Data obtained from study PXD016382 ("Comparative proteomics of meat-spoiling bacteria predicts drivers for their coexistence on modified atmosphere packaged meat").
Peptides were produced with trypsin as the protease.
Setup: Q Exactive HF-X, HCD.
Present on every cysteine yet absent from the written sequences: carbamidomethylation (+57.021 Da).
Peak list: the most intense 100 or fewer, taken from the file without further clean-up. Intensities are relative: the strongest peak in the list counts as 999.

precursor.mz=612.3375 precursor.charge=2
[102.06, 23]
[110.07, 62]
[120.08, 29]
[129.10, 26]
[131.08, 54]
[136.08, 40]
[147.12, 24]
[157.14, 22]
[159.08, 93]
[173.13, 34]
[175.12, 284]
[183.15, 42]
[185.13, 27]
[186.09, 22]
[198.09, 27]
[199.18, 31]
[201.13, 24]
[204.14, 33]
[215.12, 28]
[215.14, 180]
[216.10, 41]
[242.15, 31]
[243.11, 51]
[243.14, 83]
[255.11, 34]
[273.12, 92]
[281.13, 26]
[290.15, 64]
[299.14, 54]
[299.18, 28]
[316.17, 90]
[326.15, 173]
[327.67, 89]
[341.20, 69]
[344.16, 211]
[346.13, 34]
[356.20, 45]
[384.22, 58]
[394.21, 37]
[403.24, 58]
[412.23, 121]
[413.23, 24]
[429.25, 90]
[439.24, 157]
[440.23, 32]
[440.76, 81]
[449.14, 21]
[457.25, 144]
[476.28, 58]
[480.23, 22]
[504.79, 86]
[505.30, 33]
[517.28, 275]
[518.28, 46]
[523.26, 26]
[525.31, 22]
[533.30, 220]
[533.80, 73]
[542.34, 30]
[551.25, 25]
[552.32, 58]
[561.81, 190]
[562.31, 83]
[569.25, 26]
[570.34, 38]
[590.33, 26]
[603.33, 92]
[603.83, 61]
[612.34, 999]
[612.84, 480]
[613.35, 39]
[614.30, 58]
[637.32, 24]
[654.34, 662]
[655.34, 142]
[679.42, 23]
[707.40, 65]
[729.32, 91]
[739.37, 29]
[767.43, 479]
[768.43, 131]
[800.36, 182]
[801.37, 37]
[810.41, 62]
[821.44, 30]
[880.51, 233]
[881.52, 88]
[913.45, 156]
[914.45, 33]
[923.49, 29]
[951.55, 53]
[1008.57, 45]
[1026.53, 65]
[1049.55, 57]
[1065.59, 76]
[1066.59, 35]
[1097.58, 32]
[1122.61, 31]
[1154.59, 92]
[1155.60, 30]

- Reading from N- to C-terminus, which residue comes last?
  Arginine, i.e. R.

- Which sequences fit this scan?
  TGGGALLHNIDR
Match confidence: 99%

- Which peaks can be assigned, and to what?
  110.07 (imm(H)) | 131.08 (a2) | 157.14 (int. AL-CO) | 159.08 (b2) | 175.12 (y1) | 185.13 (int. AL) | 186.09 (int. GGA) | 198.09 (b3-H2O) | 216.10 (b3) | 242.15 (int. GAL) | 243.11 (int. GGGA) | 255.11 (b4-H2O) | 273.12 (b4) | 290.15 (y2) | 299.18 (int. GGAL) | 316.17 (a5) | 326.15 (b5-H2O) | 344.16 (b5) | 384.22 (y6²⁺) | 403.24 (y3) | 429.25 (a6) | 439.24 (b6-H2O) | 440.76 (y7²⁺) | 457.25 (b6) | 476.28 (y8²⁺) | 480.23 (int. HNID) | 504.79 (y9²⁺) | 517.28 (y4) | 518.28 (y4 M+1) | 533.30 (y10²⁺) | 533.80 (y10²⁺ M+1) | 542.34 (a7) | 552.32 (b7-H2O) | 561.81 (y11²⁺) | 562.31 (y11²⁺ M+1) | 570.34 (b7) | 603.33 (p-H2O²⁺) | 603.83 (p-H2O²⁺ M+1) | 612.34 (p²⁺) | 612.84 (p²⁺ M+1) | 613.35 (p²⁺ M+2) | 637.32 (y5-NH3) | 654.34 (y5) | 655.34 (y5 M+1) | 707.40 (b8) | 767.43 (y6) | 768.43 (y6 M+1) | 821.44 (b9) | 880.51 (y7) | 881.52 (y7 M+1) | 951.55 (y8) | 1008.57 (y9) | 1049.55 (b11) | 1065.59 (y10) | 1066.59 (y10 M+1) | 1122.61 (y11)

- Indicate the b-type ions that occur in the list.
  b2, b3, b4, b5, b6, b7, b8, b9 and b11.

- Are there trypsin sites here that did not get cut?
  It has none.